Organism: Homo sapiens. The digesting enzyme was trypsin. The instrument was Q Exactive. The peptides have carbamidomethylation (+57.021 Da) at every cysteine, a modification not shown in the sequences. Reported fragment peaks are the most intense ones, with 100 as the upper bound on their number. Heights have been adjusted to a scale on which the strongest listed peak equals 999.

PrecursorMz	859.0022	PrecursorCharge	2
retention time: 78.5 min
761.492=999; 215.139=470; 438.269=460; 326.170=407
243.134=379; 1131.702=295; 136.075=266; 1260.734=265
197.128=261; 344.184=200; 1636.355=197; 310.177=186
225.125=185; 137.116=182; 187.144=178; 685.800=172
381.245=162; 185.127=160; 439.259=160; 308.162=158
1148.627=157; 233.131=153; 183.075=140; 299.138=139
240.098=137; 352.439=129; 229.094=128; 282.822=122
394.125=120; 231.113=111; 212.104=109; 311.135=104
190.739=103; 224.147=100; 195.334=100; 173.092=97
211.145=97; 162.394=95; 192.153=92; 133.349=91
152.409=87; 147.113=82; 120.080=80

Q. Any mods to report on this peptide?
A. Reportable modification: yes; a heavy SILAC label on K8 and a heavy SILAC label on R15.

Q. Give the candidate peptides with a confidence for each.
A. ELTIEFSK[Label:13C(6)15N(2)]PLLPVGR[Label:13C(6)15N(4)]
P(correct): 99%
Runners-up: none

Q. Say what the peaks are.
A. y1 = 185.127, y4 = 438.269, y7 = 761.492, y7^2 = 381.245, y10 = 1131.702, y11 = 1260.734, b2 = 243.134, b3 = 344.184, b2-H2O = 225.125, b3-H2O = 326.170, b4-H2O = 439.259, a2 = 215.139, internal-PV = 197.128, internal-PL = 211.145, internal-SK[Label:13C(6)15N(2)] = 224.147, imm(F) = 120.080

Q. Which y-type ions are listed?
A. y1, y4, y7, y10 and y11.

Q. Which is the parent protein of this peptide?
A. Eukaryotic translation initiation factor 4 gamma 3 (EIF4G3, O43432), residues 1337 to 1351.

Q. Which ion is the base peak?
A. For m/z 761.492, the assignment is y7: the last 7 residues (PLLPVGR), charge 1+.

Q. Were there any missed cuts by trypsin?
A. No site was missed.